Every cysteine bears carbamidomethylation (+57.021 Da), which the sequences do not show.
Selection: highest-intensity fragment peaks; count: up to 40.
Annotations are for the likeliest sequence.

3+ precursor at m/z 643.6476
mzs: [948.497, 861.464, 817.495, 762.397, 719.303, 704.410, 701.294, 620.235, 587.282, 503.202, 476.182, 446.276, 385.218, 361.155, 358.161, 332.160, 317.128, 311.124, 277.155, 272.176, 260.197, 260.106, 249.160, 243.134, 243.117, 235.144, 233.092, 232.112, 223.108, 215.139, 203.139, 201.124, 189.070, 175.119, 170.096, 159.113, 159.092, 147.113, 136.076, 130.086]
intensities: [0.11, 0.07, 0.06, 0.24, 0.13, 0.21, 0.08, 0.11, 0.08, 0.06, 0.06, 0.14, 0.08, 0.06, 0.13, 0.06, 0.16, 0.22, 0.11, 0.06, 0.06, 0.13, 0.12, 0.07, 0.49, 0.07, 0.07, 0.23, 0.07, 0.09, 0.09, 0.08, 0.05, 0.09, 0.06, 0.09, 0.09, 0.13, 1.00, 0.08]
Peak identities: 147.11 (y1) | 260.20 (y2) | 446.28 (y3) | 762.40 (y6) | 861.46 (y7) | 948.50 (y8) | 260.11 (b2) | 361.16 (b3) | 476.18 (b4) | 620.24 (b6) | 719.30 (b7) | 130.09 (y1-NH3) | 701.29 (b7-H2O) | 232.11 (a2) | 189.07 (int. GM) | 201.12 (int. VT) | 317.13 (int. GMQ) | 136.08 (imm. Y) | 159.09 (imm. W)
Suggested sequence: CVTDSGVVYSVGMQWLK 0.99
PTMs: only the fixed ones
Monoisotopic mass: 1927.9172 Da
Cleavages seen: 11 of 16
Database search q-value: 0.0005

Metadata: Taxonomy: Equus caballus. The peptides come from proteins digested with trypsin. MS instrument: Q Exactive.